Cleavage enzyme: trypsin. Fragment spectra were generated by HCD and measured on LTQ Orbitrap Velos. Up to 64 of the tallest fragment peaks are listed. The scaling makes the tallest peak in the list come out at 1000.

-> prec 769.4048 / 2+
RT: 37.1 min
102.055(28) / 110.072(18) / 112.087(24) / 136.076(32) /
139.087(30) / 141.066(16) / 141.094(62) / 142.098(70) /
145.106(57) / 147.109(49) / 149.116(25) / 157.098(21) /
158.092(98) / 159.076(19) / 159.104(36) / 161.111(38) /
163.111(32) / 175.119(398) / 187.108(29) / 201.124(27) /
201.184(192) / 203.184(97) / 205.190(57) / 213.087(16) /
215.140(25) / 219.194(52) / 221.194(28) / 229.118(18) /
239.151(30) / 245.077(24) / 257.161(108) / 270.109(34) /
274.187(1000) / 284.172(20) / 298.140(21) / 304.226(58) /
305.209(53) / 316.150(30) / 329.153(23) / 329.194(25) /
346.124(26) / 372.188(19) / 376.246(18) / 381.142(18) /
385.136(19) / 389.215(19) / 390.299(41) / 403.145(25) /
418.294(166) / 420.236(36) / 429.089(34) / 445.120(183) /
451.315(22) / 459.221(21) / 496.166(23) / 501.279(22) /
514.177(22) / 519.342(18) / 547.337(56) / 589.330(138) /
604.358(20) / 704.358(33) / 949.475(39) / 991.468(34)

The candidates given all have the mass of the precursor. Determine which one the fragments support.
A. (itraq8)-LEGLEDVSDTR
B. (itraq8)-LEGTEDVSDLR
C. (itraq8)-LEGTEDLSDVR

C: (itraq8)-LEGTEDLSDVR. Per candidate, the matched b and y ions number 5 for A, 8 for B and 10 for C.

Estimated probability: 99%
Assigned peaks:
* 274.187 = y_2
* 175.119 = y_1
* 418.294 = b_1
* 589.330 = y_5
* 257.161 = y_2-NH3
* 158.092 = y_1-NH3
* 547.337 = b_2
* 305.209 = whole tag
* 390.299 = a_1
* 949.475 = b_6
* 991.468 = y_9
* 704.358 = y_6
* 316.150 = internal-DLS
* 102.055 = immonium E
* 201.124 = internal-LS
* 346.124 = internal-TED
* 403.145 = internal-GTED
* 112.087 = immonium R-NH3
* 245.077 = internal-ED
* 459.221 = y_4-NH3
* 298.140 = internal-DLS-H2O
* 604.358 = b_3
* 159.076 = internal-GT
* 389.215 = y_3
* 372.188 = y_3-NH3
* 229.118 = internal-DL
* 519.342 = a_2
* 141.066 = internal-GT-H2O